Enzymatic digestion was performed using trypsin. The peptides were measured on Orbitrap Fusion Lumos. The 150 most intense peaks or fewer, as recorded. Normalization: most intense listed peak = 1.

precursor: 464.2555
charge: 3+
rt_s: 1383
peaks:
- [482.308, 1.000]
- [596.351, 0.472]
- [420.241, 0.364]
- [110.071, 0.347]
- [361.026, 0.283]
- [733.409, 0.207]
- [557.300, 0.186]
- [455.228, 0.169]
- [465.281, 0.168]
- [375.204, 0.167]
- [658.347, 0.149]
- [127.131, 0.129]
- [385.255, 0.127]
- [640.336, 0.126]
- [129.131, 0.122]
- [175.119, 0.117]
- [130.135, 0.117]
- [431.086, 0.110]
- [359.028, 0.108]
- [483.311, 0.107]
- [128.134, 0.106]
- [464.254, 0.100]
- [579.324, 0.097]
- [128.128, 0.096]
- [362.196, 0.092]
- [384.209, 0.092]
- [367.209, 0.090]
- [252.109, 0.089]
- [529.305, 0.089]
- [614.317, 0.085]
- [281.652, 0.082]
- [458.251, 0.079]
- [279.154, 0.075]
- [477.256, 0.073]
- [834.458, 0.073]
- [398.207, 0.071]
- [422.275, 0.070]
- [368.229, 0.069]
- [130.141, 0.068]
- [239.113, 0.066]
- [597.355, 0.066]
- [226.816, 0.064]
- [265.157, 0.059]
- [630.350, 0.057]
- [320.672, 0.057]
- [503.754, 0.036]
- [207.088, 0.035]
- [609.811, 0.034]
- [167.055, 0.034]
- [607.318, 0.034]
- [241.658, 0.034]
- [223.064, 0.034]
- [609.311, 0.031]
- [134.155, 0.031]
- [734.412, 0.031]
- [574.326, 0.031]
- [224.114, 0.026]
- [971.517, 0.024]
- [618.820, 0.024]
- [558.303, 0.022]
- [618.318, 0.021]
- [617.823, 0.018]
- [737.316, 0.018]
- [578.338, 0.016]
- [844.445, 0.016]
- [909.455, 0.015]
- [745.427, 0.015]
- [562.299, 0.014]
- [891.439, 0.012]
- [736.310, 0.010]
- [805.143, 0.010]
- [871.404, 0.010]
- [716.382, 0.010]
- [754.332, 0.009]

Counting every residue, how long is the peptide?
Length: 9 residues.

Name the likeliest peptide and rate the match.
[TMTpro]-DHTHNPPIR
Estimated confidence: 99%

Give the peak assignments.
175.119: y1; 385.255: y3; 482.308: y4; 241.658: y4(2+); 596.351: y5; 733.409: y6; 367.209: y6(2+); 834.458: y7; 971.517: y8; 420.241: b1; 557.300: b2; 279.154: b2(2+); 658.347: b3; 398.207: b4(2+); 909.455: b5; 455.228: b5(2+); 503.754: b6(2+); 368.229: y3-NH3; 579.324: y5-NH3; 716.382: y6-NH3; 477.256: y8-H2O(2+); 640.336: b3-H2O; 320.672: b3-H2O(2+); 891.439: b5-H2O; 529.305: a2; 630.350: a3; 458.251: prec-H2O(3+); 464.254: prec(3+); 224.114: int HN-CO; 239.113: int HT; 252.109: int HN; 110.071: H immonium; 127.131: reporter; 128.128: reporter; 128.134: reporter; 129.131: reporter; 130.135: reporter; 130.141: reporter; 134.155: reporter; 483.311: y4 iso1; 558.303: b2 iso1; 597.355: y5 iso1; 734.412: y6 iso1

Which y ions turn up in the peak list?
y1, y3, y4, y5, y6, y7 and y8.

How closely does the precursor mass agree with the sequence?
From the calculated m/z, 464.2552, an error of +0.6 ppm follows.

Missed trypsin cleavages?
No, none.